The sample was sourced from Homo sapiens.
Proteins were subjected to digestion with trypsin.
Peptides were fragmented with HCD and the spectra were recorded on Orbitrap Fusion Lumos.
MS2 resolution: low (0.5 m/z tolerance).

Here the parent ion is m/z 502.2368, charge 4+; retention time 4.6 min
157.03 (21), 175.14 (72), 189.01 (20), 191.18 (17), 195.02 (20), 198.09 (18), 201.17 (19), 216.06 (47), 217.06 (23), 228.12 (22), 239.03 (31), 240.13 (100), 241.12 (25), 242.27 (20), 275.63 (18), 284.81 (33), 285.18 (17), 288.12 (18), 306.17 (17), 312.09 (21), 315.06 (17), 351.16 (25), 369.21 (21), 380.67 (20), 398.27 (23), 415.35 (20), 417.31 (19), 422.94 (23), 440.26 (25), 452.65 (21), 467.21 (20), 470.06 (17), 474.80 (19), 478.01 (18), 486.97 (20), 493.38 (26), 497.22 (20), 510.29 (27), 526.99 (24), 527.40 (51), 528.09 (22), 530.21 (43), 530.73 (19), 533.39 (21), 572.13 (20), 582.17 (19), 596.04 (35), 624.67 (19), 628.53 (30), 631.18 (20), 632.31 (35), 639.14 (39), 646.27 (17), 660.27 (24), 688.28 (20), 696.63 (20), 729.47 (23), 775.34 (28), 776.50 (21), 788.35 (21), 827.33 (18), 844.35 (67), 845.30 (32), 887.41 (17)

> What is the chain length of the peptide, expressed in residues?
It contains 17 residues.

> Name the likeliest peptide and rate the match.
* QKEEVDSMSKDTTSQHR (0.99)

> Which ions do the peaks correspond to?
ion	m/z
y1	175.14
y7	844.35
y4	527.40
y9^2+	530.21
y11^2+ or b11^2+	639.14
y10^2+	596.04
y7 M+1	845.30
y5	628.53
y4-17	510.29
y3	440.26
y6 or b6	729.47
y7^2+	422.94
b3-17	369.21
y2	312.09
y8^2+	486.97
b10^2+	582.17

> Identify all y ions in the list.
y1, y2, y3, y4, y5, y7, y8, y9 and y10.